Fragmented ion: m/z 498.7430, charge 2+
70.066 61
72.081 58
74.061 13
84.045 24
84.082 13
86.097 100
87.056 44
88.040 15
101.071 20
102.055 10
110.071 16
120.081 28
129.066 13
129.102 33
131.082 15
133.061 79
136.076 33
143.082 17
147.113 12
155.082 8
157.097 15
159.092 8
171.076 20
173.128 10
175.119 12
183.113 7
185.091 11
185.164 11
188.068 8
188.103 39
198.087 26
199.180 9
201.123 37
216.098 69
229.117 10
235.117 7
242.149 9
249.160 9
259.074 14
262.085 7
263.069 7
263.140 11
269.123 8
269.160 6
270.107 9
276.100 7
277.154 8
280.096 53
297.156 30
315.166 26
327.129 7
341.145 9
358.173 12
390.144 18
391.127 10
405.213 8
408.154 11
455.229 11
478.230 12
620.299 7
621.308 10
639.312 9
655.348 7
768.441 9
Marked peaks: immonium P 70.066, immonium N 87.056, immonium Y 136.076, a(2) 157.097, b(2) 185.091, y(4)-NH3 341.145, y(4) 358.173, b(6)-H2O 621.308, b(6) 639.312
Shortlist:
1) SPPPPYPGNA 0.40

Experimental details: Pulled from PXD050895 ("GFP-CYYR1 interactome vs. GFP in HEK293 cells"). Source organism: Homo sapiens. The sample: strain: HEK293; material: cell lysate; extract: GFP-Trap affinity pull-down. Peptides were produced with trypsin as the protease. Acquisition: HCD on Q Exactive HF-X.